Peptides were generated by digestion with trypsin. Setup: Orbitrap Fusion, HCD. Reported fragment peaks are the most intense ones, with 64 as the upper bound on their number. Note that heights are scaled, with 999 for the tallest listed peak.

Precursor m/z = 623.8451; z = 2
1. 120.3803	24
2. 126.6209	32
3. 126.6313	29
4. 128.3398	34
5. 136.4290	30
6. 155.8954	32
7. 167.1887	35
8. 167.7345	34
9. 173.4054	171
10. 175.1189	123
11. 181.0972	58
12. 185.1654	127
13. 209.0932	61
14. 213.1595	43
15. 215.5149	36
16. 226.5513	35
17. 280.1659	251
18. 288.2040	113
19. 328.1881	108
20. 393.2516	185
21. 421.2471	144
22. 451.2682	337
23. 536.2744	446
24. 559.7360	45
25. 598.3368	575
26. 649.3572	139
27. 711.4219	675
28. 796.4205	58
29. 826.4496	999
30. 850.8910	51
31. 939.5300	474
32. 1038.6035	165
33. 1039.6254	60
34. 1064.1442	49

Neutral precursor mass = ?
1245.676 Da, from (m/z − 1.00728) × 2.

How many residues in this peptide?
Residue count: 10.

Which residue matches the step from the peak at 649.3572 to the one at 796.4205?
With a residue mass of 147.0684, phenylalanine (F) matches the gap of 147.0633.

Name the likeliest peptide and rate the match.
[Gln->pyro-Glu]-QPVLDLFYLR [99%]

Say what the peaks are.
826.45 = y6, 711.42 = y5, 598.34 = y4, 939.53 = y7, 536.27 = b5, 451.27 = y3, 280.17 = a3, 393.25 = a4, 1038.60 = y8, 421.25 = b4, 649.36 = b6, 185.17 = internal-VL-CO, 175.12 = y1, 288.20 = y2, 328.19 = internal-VLD, 209.09 = b2, 181.10 = a2, 796.42 = b7, 213.16 = internal-VL

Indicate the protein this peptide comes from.
Glucose-6-phosphate 1-dehydrogenase (zwf2, A0A0D8FTF9), residues 184 to 193.

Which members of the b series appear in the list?
b2, b4, b5, b6 and b7.